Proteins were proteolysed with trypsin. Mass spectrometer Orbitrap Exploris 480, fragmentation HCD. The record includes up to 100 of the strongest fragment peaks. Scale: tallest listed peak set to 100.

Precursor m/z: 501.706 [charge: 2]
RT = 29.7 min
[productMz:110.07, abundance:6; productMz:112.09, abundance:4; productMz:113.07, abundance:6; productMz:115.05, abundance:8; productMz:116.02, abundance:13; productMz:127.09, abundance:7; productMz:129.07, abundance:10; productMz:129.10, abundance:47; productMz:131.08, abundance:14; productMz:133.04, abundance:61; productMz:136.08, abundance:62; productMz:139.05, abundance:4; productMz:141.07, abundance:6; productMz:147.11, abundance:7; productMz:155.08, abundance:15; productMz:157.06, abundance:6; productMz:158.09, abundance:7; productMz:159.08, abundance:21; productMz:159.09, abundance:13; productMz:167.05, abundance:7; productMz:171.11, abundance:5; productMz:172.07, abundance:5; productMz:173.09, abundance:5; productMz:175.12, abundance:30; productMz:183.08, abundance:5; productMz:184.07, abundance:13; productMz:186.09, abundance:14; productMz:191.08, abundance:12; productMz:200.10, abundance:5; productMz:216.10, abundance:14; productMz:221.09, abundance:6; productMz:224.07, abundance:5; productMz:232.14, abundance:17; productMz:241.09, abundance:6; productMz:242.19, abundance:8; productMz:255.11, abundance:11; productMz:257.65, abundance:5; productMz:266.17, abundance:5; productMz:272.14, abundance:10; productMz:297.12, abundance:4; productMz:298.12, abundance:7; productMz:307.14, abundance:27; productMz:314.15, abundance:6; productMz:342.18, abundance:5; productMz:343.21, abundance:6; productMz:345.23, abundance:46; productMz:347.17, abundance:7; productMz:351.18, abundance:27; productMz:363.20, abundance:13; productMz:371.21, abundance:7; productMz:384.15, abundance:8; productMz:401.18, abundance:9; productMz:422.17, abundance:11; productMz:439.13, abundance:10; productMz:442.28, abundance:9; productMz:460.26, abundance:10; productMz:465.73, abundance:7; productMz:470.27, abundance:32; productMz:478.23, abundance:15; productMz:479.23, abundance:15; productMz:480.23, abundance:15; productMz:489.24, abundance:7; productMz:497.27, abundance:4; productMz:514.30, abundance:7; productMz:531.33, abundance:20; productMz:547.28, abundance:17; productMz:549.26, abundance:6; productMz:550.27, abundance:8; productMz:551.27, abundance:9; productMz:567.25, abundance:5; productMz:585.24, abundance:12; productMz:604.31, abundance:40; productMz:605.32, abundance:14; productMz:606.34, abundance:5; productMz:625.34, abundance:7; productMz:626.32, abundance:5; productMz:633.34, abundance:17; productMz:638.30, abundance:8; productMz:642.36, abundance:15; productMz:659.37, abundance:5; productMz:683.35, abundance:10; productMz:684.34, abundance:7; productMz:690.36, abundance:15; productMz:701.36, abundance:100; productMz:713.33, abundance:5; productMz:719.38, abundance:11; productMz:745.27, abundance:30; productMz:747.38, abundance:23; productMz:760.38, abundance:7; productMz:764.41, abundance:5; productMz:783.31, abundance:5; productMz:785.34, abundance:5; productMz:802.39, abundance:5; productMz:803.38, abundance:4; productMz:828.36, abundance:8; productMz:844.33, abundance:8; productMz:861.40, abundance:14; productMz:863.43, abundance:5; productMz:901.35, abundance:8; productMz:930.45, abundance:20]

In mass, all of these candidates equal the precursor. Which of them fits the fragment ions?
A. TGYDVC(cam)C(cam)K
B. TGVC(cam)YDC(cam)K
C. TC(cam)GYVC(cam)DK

B. For the b and y ions, the match counts are 5 for A, 8 for B and 3 for C.

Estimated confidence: 99%
Matched peaks: y(1)-H2O = 129.10, a(2) = 131.08, immonium C(cam) = 133.04, immonium Y = 136.08, b(2)-H2O = 141.07, y(1) = 147.11, b(2) = 159.08, y(2) = 307.14, y(3) = 422.17, y(4) = 585.24, y(5) = 745.27, y(6) = 844.33, y(7) = 901.35
Probable co-eluting peptide: KISQGQC(cam)PGSDGIR (3+, m/z 501.58): y(1) = 175.12, b(2) = 242.19, y(3) = 345.23, y(4) = 460.26, b(5) = 514.30, y(5) = 547.28, y(6) = 604.31, b(6) = 642.36, y(7) = 701.36, b(7) = 802.39